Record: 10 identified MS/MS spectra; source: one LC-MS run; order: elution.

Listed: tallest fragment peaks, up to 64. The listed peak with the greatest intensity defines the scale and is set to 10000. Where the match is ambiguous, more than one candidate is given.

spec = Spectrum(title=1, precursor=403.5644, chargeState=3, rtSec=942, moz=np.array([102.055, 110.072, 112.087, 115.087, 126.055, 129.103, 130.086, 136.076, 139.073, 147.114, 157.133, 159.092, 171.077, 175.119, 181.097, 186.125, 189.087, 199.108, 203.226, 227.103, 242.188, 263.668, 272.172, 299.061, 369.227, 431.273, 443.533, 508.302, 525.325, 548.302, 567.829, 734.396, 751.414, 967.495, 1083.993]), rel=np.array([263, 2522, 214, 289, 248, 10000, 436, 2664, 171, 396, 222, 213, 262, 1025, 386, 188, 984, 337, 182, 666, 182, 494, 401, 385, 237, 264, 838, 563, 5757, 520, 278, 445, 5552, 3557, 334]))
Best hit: IKSEPEPRPR (confident)
Explained intensity: 47%
Fragment ions:
imm. E 102.055
imm. R-NH3 112.087
y1 175.119
internal EP-CO 199.108
internal EP 227.103
b2 242.188
y2 272.172
y4-NH3 508.302
y4 525.325
y9 2+ 548.302
y6-NH3 734.396
y6 751.414
y8 967.495

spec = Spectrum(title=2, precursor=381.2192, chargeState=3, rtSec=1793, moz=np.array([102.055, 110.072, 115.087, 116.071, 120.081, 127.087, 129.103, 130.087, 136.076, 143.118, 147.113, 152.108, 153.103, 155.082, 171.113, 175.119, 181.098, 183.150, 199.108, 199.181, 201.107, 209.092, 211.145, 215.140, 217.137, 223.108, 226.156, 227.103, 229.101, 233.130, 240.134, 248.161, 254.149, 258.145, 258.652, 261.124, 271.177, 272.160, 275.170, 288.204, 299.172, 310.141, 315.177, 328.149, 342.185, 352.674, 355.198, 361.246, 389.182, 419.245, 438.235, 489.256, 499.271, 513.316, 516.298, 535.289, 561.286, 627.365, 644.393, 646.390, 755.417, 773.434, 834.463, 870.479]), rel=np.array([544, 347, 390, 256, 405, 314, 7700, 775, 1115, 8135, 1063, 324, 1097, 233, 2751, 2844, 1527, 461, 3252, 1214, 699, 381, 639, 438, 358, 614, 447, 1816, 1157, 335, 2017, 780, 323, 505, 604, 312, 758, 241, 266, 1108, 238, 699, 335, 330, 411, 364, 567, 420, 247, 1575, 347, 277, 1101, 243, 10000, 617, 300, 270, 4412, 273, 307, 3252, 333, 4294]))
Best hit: GLTPEKPMIR (confident)
Explained intensity: 67%
Fragment ions:
imm. E 102.055
a2 143.118
b2-H2O 153.103
b2 171.113
y1 175.119
internal TP-H2O 181.098
internal TP 199.108
internal PM-CO 201.107
internal PE-H2O 209.092
internal LT 215.140
internal KP 226.156
internal PE 227.103
internal PM 229.101
internal EK-H2O 240.134
b3-H2O 254.149
internal EK 258.145
y4 2+ 258.652
y2-NH3 271.177
b3 272.160
y2 288.204
internal TPE-H2O 310.141
internal TPE 328.149
internal PMI 342.185
internal PEK 355.198
y3 419.245
y4-NH3 499.271
y4 516.298
y5-NH3 627.365
y5 644.393
y6 773.434

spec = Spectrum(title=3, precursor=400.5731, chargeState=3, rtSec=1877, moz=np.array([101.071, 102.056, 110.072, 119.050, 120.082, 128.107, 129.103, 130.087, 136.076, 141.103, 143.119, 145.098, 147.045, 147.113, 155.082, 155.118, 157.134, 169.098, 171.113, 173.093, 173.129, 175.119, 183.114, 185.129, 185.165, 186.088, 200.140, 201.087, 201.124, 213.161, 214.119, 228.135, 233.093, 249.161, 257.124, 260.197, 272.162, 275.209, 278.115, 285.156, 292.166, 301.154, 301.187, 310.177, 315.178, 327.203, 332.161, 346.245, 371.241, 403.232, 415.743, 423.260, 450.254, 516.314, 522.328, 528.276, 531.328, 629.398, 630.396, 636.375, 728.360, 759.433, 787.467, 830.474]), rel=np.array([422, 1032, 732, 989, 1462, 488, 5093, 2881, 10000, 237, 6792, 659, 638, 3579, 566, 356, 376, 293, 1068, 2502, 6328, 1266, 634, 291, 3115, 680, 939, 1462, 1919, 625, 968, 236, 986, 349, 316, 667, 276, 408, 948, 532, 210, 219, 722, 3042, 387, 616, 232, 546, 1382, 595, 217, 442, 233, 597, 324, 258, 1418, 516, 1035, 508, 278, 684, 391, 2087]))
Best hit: LVAEDGKNILK (probable)
Explained intensity: 22%
Fragment ions:
imm. E 102.056
y1-H2O 129.103
y1-NH3 130.087
y1 147.113
a2 185.165
b2 213.161
y2 260.197
y8-NH3 2+ 450.254
b5 528.276
y7 787.467
Apparently also in the isolation window: GLSIAEVGQAKK (3+, m/z 400.91): b2 171.113, y2 275.209, y3 346.245, y5 531.328, y6 630.396, y8 830.474

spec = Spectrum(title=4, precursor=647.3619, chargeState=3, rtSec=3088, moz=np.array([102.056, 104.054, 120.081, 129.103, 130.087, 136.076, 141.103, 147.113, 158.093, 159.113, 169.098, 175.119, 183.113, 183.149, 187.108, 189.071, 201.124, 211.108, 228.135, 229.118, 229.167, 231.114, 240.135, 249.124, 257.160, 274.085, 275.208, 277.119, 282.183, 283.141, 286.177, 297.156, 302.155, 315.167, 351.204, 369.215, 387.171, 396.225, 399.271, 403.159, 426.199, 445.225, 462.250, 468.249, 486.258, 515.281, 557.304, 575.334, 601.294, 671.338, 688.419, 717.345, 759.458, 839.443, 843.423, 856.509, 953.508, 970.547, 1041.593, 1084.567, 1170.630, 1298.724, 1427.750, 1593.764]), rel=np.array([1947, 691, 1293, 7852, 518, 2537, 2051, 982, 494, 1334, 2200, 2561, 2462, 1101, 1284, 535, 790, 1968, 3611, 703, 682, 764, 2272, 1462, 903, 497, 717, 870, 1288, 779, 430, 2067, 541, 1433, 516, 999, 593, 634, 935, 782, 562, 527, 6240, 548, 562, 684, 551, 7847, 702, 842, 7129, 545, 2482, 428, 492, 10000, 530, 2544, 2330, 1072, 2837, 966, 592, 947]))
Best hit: LNSVVEKEANPAILGMVR (confident)
Explained intensity: 68%
Fragment ions:
imm. E 102.056
imm. M 104.054
internal PA-CO 141.103
y1-NH3 158.093
internal SV-CO 159.113
internal PA 169.098
y1 175.119
internal SV 187.108
internal GM 189.071
internal VE-CO 201.124
b2-NH3 211.108
b2 228.135
internal VE 229.118
internal MV 231.114
y2-NH3 257.160
internal PAI 282.183
internal ANP 283.141
internal SVV 286.177
b3-H2O 297.156
internal LGM 302.155
b3 315.167
b4-H2O 396.225
y4-NH3 445.225
y4 462.250
internal VEKE 486.258
y5 575.334
y6 688.419
y7 759.458
y8 856.509
y9 970.547
y10 1041.593
b10 1084.567
y11 1170.630
y12 1298.724

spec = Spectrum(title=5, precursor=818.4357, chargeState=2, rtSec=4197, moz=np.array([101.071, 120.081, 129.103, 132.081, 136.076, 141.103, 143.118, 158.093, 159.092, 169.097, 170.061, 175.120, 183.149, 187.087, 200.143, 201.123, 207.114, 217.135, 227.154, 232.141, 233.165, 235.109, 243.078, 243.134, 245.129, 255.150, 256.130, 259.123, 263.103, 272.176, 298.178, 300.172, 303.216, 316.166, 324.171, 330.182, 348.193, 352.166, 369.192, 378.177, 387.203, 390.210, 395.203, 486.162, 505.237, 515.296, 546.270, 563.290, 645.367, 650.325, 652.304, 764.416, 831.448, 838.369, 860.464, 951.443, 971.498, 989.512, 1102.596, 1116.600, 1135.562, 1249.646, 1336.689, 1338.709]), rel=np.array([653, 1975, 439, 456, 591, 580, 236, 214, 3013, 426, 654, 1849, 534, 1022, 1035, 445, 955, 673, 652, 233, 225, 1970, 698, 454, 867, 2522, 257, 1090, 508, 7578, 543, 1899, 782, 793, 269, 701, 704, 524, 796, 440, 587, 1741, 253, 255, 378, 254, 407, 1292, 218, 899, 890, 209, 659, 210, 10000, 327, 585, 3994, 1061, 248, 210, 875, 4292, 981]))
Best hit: WISFIEPISPAYGR (confident)
Explained intensity: 70%
Fragment ions:
imm. F 120.081
imm. Y 136.076
internal PA-CO 141.103
y1-NH3 158.093
imm. W 159.092
internal PA 169.097
y1 175.120
internal IS 201.123
internal SF-CO 207.114
y2 232.141
internal SF 235.109
internal IE 243.134
internal SPA 256.130
a2 272.176
internal PIS 298.178
b2 300.172
internal ISF-H2O 330.182
internal ISF 348.193
b3-H2O 369.192
y3-NH3 378.177
b3 387.203
y3 395.203
y5-NH3 546.270
y5 563.290
y6 650.325
y8 860.464
y9-H2O 971.498
y9 989.512
y10 1102.596
y11 1249.646
y12 1336.689

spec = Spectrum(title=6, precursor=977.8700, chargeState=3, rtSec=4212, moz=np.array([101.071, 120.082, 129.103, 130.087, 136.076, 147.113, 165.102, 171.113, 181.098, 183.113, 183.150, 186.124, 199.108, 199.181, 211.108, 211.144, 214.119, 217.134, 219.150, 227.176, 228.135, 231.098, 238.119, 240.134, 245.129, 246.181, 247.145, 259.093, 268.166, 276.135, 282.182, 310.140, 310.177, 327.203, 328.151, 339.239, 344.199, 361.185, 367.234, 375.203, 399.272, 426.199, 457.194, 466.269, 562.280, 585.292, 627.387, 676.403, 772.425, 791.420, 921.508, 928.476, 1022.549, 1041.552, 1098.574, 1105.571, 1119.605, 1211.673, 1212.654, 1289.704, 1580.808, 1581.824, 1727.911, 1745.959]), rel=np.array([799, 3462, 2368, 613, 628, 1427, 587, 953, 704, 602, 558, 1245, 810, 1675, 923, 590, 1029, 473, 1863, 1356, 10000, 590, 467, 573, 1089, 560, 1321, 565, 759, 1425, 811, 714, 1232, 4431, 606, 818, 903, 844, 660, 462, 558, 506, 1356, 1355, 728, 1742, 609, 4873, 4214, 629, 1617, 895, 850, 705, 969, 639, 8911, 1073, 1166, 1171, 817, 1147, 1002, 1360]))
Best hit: INVFQPTEEKPFVLGLPTGSTPLGVYK (probable)
Explained intensity: 74%
Fragment ions:
imm. Q 101.071
imm. F 120.082
y1-H2O 129.103
y1-NH3 130.087
imm. Y 136.076
y1 147.113
internal LG 171.113
internal PT-H2O 181.098
internal LP-CO 183.150
internal NV-CO 186.124
internal PT 199.108
b2-NH3 211.108
internal LP 211.144
internal NV 214.119
internal PF-CO 217.134
internal VF-CO 219.150
b2 228.135
internal TE 231.098
internal PF 245.129
internal VF 247.145
internal EE 259.093
internal GLP 268.166
internal FQ 276.135
internal PTE-H2O 310.140
y2 310.177
b3 327.203
internal PTE 328.151
internal PFV 344.199
internal NVF 361.185
internal PLGV 367.234
internal VFQ 375.203
internal PTEE 457.194
y4 466.269
internal PTEEK 585.292
internal PFVLGL 627.387
y6 676.403
y9 921.508
y10 1022.549
y11 1119.605
y13 1289.704

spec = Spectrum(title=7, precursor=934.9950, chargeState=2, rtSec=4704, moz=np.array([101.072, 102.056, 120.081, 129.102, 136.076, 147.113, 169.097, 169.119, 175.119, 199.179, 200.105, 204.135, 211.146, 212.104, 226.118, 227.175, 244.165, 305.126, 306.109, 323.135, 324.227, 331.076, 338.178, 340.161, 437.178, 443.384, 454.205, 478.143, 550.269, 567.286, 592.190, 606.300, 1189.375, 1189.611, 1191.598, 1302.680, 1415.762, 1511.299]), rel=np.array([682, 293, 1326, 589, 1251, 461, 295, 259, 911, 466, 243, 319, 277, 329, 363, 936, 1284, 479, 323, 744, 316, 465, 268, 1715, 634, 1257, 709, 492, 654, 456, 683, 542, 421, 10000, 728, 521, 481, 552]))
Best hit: NPQNLLPIIMETAAGMR (probable)
Explained intensity: 65%
Fragment ions:
imm. Q 101.072
imm. E 102.056
y1 175.119
internal LL-CO 199.179
internal AAG 200.105
internal LP 211.146
b2 212.104
internal PQ 226.118
internal LL 227.175
b3-NH3 323.135
internal LLP 324.227
b3 340.161
b4-NH3 437.178
b4 454.205
b5-NH3 550.269
b5 567.286
y6 606.300
y11 1189.611
y12 1302.680
y13 1415.762

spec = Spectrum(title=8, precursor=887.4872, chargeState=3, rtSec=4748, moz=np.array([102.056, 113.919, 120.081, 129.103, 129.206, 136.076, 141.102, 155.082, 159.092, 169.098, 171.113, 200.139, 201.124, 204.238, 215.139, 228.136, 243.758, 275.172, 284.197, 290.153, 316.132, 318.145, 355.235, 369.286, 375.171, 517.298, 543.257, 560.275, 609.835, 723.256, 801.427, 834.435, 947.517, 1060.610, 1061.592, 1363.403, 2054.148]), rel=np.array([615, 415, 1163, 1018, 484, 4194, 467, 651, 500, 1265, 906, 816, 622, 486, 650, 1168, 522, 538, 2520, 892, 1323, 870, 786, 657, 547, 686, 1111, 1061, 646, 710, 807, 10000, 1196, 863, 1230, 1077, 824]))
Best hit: IGLIAGQEYPAM[+15.9949]LNIILPGYLEGAK (probable)
Explained intensity: 77%
Fragment ions:
imm. E 102.056
y1-H2O 129.103
imm. Y 136.076
internal PA-CO 141.102
internal PG 155.082
internal PA 169.098
b2 171.113
y2-H2O 200.139
y2-NH3 201.124
internal LN 228.136
y3 275.172
b3 284.197
internal PAM[+15.9949] 316.132
internal PGY 318.145
internal GLIA 355.235
internal M[+15.9949]LN 375.171
y5 517.298
internal PAM[+15.9949]LN 543.257
internal PGYLE 560.275
y15-NH3 2+ 801.427
y8 834.435
y9 947.517
y10 1060.610

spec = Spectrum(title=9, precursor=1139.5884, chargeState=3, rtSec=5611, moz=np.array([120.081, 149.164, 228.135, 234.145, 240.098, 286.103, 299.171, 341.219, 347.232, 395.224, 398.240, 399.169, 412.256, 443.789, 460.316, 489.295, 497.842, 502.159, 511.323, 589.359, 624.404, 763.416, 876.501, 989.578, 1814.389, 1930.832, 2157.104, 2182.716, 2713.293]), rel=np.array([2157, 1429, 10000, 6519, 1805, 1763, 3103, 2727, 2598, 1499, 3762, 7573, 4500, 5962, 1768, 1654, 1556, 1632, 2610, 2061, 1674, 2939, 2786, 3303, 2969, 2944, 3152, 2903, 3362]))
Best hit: LNIAVIQQNADPWDMSNFEQILLSSELLSK (probable)
Explained intensity: 66%
Fragment ions:
imm. F 120.081
b2 228.135
y2 234.145
internal NIA 299.171
b3 341.219
y3 347.232
b4-NH3 395.224
internal NIAV 398.240
internal DPW 399.169
b4 412.256
y4 460.316
b5 511.323
y5 589.359
b6 624.404
y7 763.416
y8 876.501
y9 989.578

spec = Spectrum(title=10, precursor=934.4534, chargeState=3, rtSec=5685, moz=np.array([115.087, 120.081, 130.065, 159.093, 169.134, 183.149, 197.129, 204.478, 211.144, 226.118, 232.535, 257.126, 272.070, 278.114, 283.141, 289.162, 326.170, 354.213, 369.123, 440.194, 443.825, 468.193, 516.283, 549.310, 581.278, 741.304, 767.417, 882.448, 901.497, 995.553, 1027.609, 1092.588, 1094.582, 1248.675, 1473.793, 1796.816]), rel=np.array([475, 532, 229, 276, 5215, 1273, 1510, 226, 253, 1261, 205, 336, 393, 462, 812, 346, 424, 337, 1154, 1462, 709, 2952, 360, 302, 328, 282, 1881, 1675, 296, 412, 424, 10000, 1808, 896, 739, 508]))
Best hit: QC[+57.0215]PVIADNWEDPQGVPIDAFLFGGR (probable)
Explained intensity: 79%
Fragment ions:
imm. F 120.081
imm. W 159.093
internal PV-CO 169.134
internal PI-CO 183.149
internal PV 197.129
internal PI 211.144
internal PQ 226.118
b2-NH3 272.070
internal PQG 283.141
y3 289.162
internal PID 326.170
b3-NH3 369.123
b4-NH3 468.193
y5 549.310
b5-NH3 581.278
y7 767.417
y8 882.448
y10 1092.588
y12 1248.675
y14 1473.793

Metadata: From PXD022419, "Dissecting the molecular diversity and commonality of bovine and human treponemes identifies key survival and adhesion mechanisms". Recorded for this sample: material: cell pellet. Enzyme used for proteolysis: trypsin. Acquisition instrument: Q Exactive.